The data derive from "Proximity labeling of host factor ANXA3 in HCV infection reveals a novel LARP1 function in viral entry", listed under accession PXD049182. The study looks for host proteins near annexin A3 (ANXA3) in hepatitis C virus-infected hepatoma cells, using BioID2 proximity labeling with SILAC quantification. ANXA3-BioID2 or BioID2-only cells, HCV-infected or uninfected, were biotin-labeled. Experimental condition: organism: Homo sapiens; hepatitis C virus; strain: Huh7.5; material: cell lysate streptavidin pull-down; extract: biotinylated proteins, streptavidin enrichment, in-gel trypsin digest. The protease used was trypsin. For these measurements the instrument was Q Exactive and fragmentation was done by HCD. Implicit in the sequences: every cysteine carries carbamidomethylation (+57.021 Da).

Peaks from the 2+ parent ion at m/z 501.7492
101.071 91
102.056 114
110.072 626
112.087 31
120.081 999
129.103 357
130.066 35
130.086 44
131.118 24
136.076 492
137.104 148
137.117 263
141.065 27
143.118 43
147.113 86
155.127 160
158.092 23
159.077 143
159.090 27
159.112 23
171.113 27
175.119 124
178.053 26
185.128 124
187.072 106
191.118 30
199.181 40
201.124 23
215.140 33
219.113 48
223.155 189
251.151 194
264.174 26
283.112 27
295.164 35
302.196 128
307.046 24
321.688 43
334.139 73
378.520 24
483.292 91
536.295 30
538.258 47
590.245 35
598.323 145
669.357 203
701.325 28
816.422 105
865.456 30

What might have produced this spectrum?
{"DAFADAVQR[+10.0083]": "99%"}

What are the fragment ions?
- 120.081: Imm-F
- 669.357: y(6)
- 598.323: y(5)
- 159.077: a(2)
- 185.128: y(1)
- 187.072: b(2)
- 816.422: y(7)
- 101.071: Imm-Q
- 483.292: y(4)
- 334.139: b(3)

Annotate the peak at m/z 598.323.
Identity of m/z 598.323: y(5) - the last 5 residues (DAVQR), charge 1+.